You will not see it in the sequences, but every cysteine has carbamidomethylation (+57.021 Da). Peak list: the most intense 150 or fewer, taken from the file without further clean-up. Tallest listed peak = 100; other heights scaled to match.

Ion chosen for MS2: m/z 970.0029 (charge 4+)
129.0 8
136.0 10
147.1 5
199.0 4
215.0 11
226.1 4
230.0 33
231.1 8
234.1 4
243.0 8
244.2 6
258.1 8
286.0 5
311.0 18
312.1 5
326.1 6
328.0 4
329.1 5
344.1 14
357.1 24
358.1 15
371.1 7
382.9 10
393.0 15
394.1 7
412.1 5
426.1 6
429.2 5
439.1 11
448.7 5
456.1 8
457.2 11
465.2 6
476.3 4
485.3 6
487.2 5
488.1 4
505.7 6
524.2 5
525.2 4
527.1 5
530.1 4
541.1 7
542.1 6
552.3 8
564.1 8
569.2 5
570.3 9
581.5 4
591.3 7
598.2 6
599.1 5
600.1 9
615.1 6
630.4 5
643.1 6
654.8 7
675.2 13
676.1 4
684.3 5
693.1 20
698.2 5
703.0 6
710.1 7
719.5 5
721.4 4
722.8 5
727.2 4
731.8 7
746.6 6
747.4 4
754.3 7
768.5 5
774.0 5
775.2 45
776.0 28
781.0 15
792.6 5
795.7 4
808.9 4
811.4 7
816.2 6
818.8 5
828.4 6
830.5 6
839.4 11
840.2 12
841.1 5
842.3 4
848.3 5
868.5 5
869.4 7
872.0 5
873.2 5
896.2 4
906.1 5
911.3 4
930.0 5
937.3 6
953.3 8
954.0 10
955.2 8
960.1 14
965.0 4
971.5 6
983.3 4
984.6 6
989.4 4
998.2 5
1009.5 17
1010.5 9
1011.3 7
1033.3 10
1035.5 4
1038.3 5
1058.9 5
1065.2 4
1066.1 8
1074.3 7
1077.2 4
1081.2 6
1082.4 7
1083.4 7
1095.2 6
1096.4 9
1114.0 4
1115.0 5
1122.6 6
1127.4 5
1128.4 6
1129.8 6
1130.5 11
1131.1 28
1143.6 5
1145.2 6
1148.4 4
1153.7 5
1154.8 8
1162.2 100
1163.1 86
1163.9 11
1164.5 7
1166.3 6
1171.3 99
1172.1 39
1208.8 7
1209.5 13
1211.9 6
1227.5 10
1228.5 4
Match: YM[Oxidation]PGVEFLGATDSAVPCAM[Oxidation]LLNLAQVLQEQLKPLK
Reliability: 0.98
Molecular formula: C173H282N42O52S3 | Calculated mass: 3875.9875 Da | Mass error: -1.3 ppm | Backbone bonds with an ion: 11 of 34 | Stretches of unproven order: Y1-M2, P3-G4, G9-V15, P16-C17, A18-V26, L27-L31, P33-K35
Fragment matches: 357.1 [y3 +PLK], 485.3 [y4 +K], 1096.4 [y9], 1033.3 [y18^2], 1162.2 [y20^2 +PC], 775.2 [y20^3], 311.0 [b2 +YM[Oxidation]], 465.2 [b4 +PG], 564.1 [b5 +V], 693.1 [b6 +E], 840.2 [b7 +F], 953.3 [b8 +L], 675.2 [b6-H2O], 136.0 [imm. Y], 676.1 [b6-H2O 13C], 841.1 [b7 13C]

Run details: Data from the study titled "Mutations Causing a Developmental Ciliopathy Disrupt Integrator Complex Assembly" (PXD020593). Organisms in this study: Drosophila melanogaster and Homo sapiens. Sample details: strain: S2. Proteins were proteolysed with trypsin. What were the spectra measured on? Orbitrap Fusion. Fragment tolerance: 0.5 m/z.